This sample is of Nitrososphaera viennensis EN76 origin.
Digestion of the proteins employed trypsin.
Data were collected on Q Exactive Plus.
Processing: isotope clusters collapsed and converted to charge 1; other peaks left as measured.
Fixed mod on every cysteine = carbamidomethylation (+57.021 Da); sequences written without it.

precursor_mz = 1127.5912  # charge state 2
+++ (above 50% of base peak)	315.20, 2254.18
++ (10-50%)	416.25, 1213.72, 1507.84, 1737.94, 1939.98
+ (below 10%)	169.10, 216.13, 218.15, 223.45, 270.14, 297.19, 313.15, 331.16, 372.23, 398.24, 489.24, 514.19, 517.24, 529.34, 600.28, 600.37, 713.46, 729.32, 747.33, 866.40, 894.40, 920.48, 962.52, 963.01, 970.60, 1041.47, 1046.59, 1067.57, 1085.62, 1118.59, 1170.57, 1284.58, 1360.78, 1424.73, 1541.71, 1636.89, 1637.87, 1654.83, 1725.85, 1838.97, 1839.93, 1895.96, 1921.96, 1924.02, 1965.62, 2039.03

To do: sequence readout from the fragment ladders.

Precursor m/z = 1127.5912, charge = 2+, neutral mass = 2253.168 Da.

The y series is read from the C-terminus and starts from water plus a proton (19.018):
y2 218.15: +199.13 = perhaps A + K (order unknown)
y3 315.20: +97.05 = P
y4 416.25: +101.05 = T
y5 529.34: +113.09 = L/I
y6 600.37: +71.03 = A
y7 713.46: +113.09 = L/I
y? 970.60: +257.14 = perhaps E + K, or R + T (order unknown)
y? 1085.62: +115.02 = D
y? 1213.72: +128.10 = K
y? 1360.78: +147.06 = F
y? 1507.84: +147.06 = F
y? 1636.89: +129.05 = E
y? 1737.94: +101.05 = T
y? 1924.02: +186.08 = W
y? 2039.03: +115.01 = D
Going from the last y ion to the whole peptide (MH+): 215.15 = perhaps K + S (order unknown)

From a start of one proton (1.007), the b ions read from the N-terminal end:
b2 216.13: +215.12 = perhaps K + S (order unknown)
b3 331.16: +115.03 = D
b4 517.24: +186.08 = W
b6 747.33: +230.09 = perhaps E + T, or M + V (order unknown)
b7 894.40: +147.07 = F
b8 1041.47: +147.07 = F
b10 1284.58: +243.11 = perhaps D + K, or G + W (order unknown)
b? 1541.71: +257.13 = perhaps A + W, or E + K, or R + T (order unknown)
b? 1939.98: +398.27 = a gap (residues unknown)
Delta (MH+ - H2O - last b): 296.18 = a gap (residues unknown)

Sequence with mass gaps: <215.12>DWTEFFKD<257.13>LALTP<199.13>. Any L could be I.

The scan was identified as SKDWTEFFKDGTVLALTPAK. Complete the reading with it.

215.12 = SK (calculated 215.127)
257.13 = GTV (calculated 257.138)
199.13 = AK (calculated 199.132)
Calculated mass 2253.168 Da; observed 2253.168 Da.

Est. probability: 99%
Matched peaks: 2254.18 is precursor; 315.20 is y3; 416.25 is y4; 1939.98 is b17; 1507.84 is y14; 1213.72 is y12; 1737.94 is y16; 600.37 is y6; 331.16 is b3; 1085.62 is y11; 218.15 is y2; 894.40 is b7; 1360.78 is y13; 1041.47 is b8; 1921.96 is b17-H2O; 747.33 is b6; 517.24 is b4; 1725.85 is b15; 529.34 is y5; 398.24 is y4-H2O; 1654.83 is b14; 2039.03 is y18; 1636.89 is y15; 970.60 is y10; 297.19 is y3-H2O; 1284.58 is b10; 713.46 is y7; 216.13 is b2; 963.01 is y17 2+ 13C; 1118.59 is precursor-H2O 2+; 600.28 is b5-H2O; 313.15 is b3-H2O; 729.32 is b6-H2O; 1924.02 is y17; 169.10 is int. PA; 962.52 is y17 2+; 270.14 is int. TPA; 1541.71 is b13